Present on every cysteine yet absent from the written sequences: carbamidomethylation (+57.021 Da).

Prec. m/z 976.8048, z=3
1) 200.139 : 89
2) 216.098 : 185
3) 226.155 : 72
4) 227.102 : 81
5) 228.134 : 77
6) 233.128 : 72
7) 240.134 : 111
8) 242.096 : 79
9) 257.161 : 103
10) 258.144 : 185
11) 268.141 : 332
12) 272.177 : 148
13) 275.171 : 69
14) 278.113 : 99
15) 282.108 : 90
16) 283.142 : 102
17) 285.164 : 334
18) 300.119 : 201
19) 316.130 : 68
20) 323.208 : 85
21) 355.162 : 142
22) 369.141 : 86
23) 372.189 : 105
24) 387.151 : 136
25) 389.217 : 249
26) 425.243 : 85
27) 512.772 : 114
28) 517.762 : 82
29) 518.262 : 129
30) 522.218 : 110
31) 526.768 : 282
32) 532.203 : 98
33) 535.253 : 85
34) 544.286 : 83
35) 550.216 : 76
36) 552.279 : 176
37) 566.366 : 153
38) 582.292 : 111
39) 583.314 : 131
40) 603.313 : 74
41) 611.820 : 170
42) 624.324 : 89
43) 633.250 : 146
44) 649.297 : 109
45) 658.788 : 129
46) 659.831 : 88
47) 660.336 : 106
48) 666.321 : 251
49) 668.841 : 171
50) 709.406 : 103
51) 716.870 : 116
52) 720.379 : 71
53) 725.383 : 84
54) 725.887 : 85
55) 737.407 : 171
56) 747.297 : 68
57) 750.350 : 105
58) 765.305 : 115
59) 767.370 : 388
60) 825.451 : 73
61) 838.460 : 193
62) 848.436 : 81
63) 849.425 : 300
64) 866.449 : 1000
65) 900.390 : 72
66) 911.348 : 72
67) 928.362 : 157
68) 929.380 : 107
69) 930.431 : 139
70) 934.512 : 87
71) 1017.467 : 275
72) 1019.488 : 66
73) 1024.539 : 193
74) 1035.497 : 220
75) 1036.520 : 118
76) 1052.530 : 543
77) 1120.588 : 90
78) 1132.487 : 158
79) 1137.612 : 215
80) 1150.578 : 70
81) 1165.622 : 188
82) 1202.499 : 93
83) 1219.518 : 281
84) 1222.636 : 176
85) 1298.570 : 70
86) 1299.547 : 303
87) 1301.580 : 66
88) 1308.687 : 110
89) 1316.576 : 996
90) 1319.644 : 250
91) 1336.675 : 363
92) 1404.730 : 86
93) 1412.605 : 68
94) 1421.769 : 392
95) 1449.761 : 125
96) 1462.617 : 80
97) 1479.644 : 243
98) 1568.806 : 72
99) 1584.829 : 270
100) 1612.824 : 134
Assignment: QRPGQGLEWIGNIYPSDSYTNYNQK (high)
Mods: none; Formula: C130H190N36O42; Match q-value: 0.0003; Measured neutral mass: 2927.393 Da
Marked peaks: 275.171 [y2]; 389.217 [y3]; 552.279 [y4]; 666.321 [y5]; 767.370 [y6]; 930.431 [y7]; 1017.467 [y8]; 1132.487 [y9]; 1219.518 [y10]; 1316.576 [y11]; 658.788 [y11^2]; 1479.644 [y12]; 285.164 [b2]; 624.324 [b6]; 737.407 [b7]; 866.449 [b8]; 1052.530 [b9]; 526.768 [b9^2]; 1165.622 [b10]; 583.314 [b10^2]; 1222.636 [b11]; 611.820 [b11^2]; 1336.675 [b12]; 668.841 [b12^2]; 1449.761 [b13]; 725.383 [b13^2]; 1612.824 [b14]; 257.161 [y2-H2O]; 258.144 [y2-NH3]; 372.189 [y3-NH3]; 535.253 [y4-NH3]; 649.297 [y5-NH3]; 750.350 [y6-NH3]; 1202.499 [y10-NH3]; 1298.570 [y11-H2O]; 1299.547 [y11-NH3]; 1462.617 [y12-NH3]; 268.141 [b2-NH3]; 720.379 [b7-NH3]; 848.436 [b8-H2O]; 849.425 [b8-NH3]; 1035.497 [b9-NH3]; 517.762 [b9-H2O^2]; 603.313 [b11-NH3^2]; 1319.644 [b12-NH3]; 659.831 [b12-H2O^2]; 660.336 [b12-NH3^2]; 716.870 [b13-NH3^2]; 1024.539 [a9]; 1137.612 [a10]; 1308.687 [a12]; 1421.769 [a13]; 1584.829 [a14]; 200.139 [internal NI-CO]; 216.098 [internal TN]; 228.134 [internal NI]; 278.113 [internal NY]; 282.108 [internal PSD-H2O]; 283.142 [internal PGQ]; 300.119 [internal PSD]; 316.130 [internal EW]; 387.151 [internal PSDS]; 550.216 [internal PSDSY]; 582.292 [internal PGQGLE]; 725.887 [b13^2+i]

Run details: For digestion, trypsin was used. The mass spectrometer used was Q Exactive, with HCD as the fragmentation method.